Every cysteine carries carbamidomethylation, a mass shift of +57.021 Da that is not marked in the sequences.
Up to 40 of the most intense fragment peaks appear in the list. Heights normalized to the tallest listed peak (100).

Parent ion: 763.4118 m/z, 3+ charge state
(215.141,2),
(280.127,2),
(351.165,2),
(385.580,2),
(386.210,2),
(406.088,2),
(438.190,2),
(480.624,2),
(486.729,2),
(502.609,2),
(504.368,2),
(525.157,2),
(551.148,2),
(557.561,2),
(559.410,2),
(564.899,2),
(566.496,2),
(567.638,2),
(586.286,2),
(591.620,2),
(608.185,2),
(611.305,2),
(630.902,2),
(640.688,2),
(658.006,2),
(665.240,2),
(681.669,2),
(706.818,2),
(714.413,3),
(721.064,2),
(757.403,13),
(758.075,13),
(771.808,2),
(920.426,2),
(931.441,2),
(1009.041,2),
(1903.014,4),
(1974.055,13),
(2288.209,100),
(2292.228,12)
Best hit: none found

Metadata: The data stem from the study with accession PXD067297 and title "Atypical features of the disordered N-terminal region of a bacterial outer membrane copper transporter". The sample was taken from Caulobacter vibrioides NA1000. Sample details: strain: NA1000; medium: PYE. Enzymatic digestion was performed using trypsin. The spectra were recorded on timsTOF Pro.